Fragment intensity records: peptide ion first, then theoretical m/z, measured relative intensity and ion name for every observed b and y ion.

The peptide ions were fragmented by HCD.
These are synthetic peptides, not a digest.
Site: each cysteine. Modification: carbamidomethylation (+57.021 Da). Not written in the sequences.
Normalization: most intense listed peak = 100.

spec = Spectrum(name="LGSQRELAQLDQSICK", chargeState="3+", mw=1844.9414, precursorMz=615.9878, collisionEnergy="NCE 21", ions=[(147.113, 12, "y1"), (171.113, 10, "b2"), (258.145, 2, "b3"), (307.143, 19, "y2"), (318.163, 1, "y5++"), (336.177, 2, "b6++"), (375.676, 4, "y6++"), (392.719, 12, "b7++"), (420.228, 9, "y3"), (428.238, 21, "b8++"), (432.218, 18, "y7++"), (492.267, 100, "b9++"), (496.247, 26, "y8++"), (507.260, 21, "y4"), (531.766, 9, "y9++"), (542.305, 1, "b5"), (548.809, 44, "b10++"), (588.308, 2, "y10++"), (606.323, 35, "b11++"), (635.318, 25, "y5"), (670.352, 13, "b12++"), (671.347, 8, "b6"), (713.868, 9, "b13++"), (730.880, 5, "y12++"), (750.345, 87, "y6"), (770.410, 4, "b14++"), (784.431, 14, "b7"), (794.909, 8, "y13++"), (838.425, 27, "y14++"), (850.425, 10, "b15++"), (855.468, 31, "b8"), (863.429, 68, "y7"), (866.936, 40, "y15++"), (983.527, 23, "b9"), (991.488, 21, "y8"), (1062.525, 8, "y9"), (1096.611, 3, "b10"), (1211.638, 1, "b11")])

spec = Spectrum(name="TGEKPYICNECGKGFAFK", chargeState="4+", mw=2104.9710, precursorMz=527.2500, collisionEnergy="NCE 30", ions=[(147.113, 45, "y1"), (159.076, 33, "b2"), (294.181, 14, "y2"), (338.669, 6, "b6++"), (365.218, 19, "y3"), (439.862, 13, "y11+++"), (457.731, 13, "y8++"), (512.287, 8, "y4"), (564.262, 14, "y14+++"), (569.308, 28, "y5"), (579.274, 44, "y10++"), (606.960, 32, "y15+++"), (659.289, 100, "y11++"), (668.982, 86, "y17+++"), (676.330, 57, "b6"), (715.831, 18, "y12++"), (754.425, 12, "y7"), (789.414, 19, "b7"), (797.363, 12, "y13++"), (845.889, 79, "y14++"), (914.455, 8, "y8"), (1043.498, 6, "y9"), (1317.571, 5, "y11")])

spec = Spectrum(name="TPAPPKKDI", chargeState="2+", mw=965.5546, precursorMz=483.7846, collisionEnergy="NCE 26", ions=[(199.108, 23, "b2"), (270.145, 52, "b3"), (349.216, 27, "y6++"), (384.734, 32, "y7++"), (433.261, 65, "y8++"), (697.424, 100, "y6"), (768.461, 34, "y7")])

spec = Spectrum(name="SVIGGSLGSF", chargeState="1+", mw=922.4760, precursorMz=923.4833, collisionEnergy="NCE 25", ions=[(166.086, 4, "y1"), (187.108, 7, "b2"), (253.118, 7, "y2"), (300.192, 10, "b3"), (310.140, 14, "y3"), (357.213, 8, "b4"), (414.235, 14, "b5"), (423.224, 21, "y4"), (501.267, 55, "b6"), (510.256, 23, "y5"), (567.277, 24, "y6"), (614.351, 36, "b7"), (624.299, 75, "y7"), (671.372, 30, "b8"), (737.383, 100, "y8"), (758.404, 35, "b9")])

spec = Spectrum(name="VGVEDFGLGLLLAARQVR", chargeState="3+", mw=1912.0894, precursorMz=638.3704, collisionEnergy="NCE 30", ions=[(157.097, 11, "b2"), (175.119, 3, "y1"), (256.166, 10, "b3"), (385.208, 4, "b4"), (463.798, 1, "y8++"), (500.235, 2, "b5"), (520.340, 2, "y9++"), (548.851, 15, "y10++"), (605.393, 8, "y11++"), (633.904, 49, "y12++"), (647.304, 1, "b6"), (707.438, 47, "y13++"), (756.433, 1, "b15++"), (764.952, 69, "y14++"), (820.462, 9, "b16++"), (829.473, 100, "y15++"), (879.007, 16, "y16++"), (907.518, 65, "y17++")])

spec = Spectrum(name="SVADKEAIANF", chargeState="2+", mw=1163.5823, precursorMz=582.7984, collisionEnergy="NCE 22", ions=[(166.086, 46, "y1"), (187.108, 58, "b2"), (258.145, 10, "b3"), (280.129, 48, "y2"), (351.166, 25, "y3"), (407.719, 5, "b8++"), (443.237, 6, "b9++"), (464.250, 8, "y4"), (489.748, 4, "y9++"), (500.259, 21, "b10++"), (630.309, 5, "b6"), (701.346, 23, "b7"), (792.425, 4, "y7"), (814.430, 79, "b8"), (885.468, 65, "b9"), (907.452, 17, "y8"), (978.489, 100, "y9"), (999.511, 30, "b10")])

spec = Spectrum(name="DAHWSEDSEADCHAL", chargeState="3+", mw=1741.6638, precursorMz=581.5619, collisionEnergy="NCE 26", ions=[(132.102, 5, "y1"), (187.071, 5, "b2"), (203.139, 3, "y2"), (308.131, 5, "y5++"), (324.130, 20, "b3"), (340.198, 17, "y3"), (343.650, 22, "y6++"), (363.646, 5, "b6++"), (408.171, 2, "y7++"), (421.159, 12, "b7++"), (451.687, 5, "y8++"), (464.675, 12, "b8++"), (500.229, 32, "y4"), (509.201, 2, "y9++"), (510.210, 15, "b4"), (529.197, 7, "b9++"), (597.242, 20, "b5"), (615.255, 61, "y5"), (686.293, 100, "y6"), (726.284, 22, "b6"), (806.292, 2, "b14++"), (815.335, 19, "y7"), (841.311, 43, "b7"), (902.367, 6, "y8"), (928.343, 25, "b8"), (1017.394, 2, "y9"), (1057.386, 18, "b9")])

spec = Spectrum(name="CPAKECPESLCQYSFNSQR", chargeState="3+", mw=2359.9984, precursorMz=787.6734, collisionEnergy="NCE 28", ions=[(175.119, 19, "y1"), (390.210, 14, "y3"), (486.699, 21, "b8++"), (504.252, 31, "y4"), (530.215, 17, "b9++"), (586.265, 13, "b5"), (586.757, 23, "b10++"), (595.256, 25, "y9++"), (651.321, 32, "y5"), (730.802, 14, "b12++"), (738.353, 100, "y6"), (746.296, 31, "b6"), (901.416, 78, "y7"), (1029.475, 48, "y8"), (1172.507, 32, "b10"), (1189.505, 44, "y9")])

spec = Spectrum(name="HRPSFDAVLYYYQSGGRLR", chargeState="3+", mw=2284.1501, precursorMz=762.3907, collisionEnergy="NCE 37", ions=[(175.119, 86, "y1"), (294.167, 42, "b2"), (370.677, 18, "b6++"), (406.196, 44, "b7++"), (455.730, 42, "b8++"), (468.754, 13, "y8++"), (512.272, 38, "b9++"), (550.286, 15, "y9++"), (631.817, 22, "y10++"), (645.379, 31, "y6"), (740.347, 43, "b6"), (773.412, 40, "y13++"), (811.385, 71, "b7"), (910.453, 57, "b8"), (936.501, 25, "y8"), (996.502, 100, "y17++"), (1023.537, 53, "b9"), (1099.564, 27, "y9"), (1186.600, 20, "b10")])

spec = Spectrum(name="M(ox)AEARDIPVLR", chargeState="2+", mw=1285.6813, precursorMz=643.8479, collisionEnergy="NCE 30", ions=[(175.119, 100, "y1"), (219.080, 8, "b2"), (288.203, 9, "y2"), (470.290, 79, "y8++"), (484.324, 25, "y4"), (597.408, 78, "y5"), (690.288, 53, "b6"), (803.372, 23, "b7"), (999.493, 10, "b9"), (1112.577, 28, "b10")])